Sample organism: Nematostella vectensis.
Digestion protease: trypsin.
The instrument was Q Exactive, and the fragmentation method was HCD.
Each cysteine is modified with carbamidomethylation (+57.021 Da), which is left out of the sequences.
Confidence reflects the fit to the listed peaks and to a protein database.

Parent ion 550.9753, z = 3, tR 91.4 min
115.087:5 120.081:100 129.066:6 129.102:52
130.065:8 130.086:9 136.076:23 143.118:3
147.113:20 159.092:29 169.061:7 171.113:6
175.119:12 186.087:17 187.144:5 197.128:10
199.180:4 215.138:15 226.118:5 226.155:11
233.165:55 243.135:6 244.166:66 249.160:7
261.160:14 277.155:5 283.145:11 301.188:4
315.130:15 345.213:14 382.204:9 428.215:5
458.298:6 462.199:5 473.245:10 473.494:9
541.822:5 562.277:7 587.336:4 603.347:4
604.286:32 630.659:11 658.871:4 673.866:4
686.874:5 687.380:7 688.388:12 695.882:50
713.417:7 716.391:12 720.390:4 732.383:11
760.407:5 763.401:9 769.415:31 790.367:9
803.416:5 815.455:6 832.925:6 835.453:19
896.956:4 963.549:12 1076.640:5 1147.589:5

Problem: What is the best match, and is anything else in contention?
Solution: LFGQELKFTEITPK (99%)

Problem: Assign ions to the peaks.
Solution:
120.081 → Imm-F
129.102 → y1-H2O
130.086 → y1-NH3
147.113 → y1
186.087 → int. GQ
187.144 → int. IT-CO
197.128 → int. IT-H2O
215.138 → int. IT
226.155 → y2-H2O
233.165 → a2
243.135 → int. EL
244.166 → y2
261.160 → b2
315.130 → int. GQE
345.213 → y3
428.215 → int. GQEL
458.298 → y4
462.199 → int. FGQE
587.336 → y5
603.347 → y10++
686.874 → y12-H2O++
687.380 → y12-H2O++ M+1
688.388 → y6
695.882 → y12++
760.407 → y13-H2O++
769.415 → y13++
835.453 → y7
1076.640 → y9

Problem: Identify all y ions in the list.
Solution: y1, y2, y3, y4, y5, y6, y7, y9, y10, y12 and y13.

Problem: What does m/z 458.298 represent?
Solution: The ion at m/z 458.298 is y4, corresponding to the last 4 residues (ITPK), charge 1+.

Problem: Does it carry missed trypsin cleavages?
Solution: The enzyme failed to cut after K7, giving a count of 1.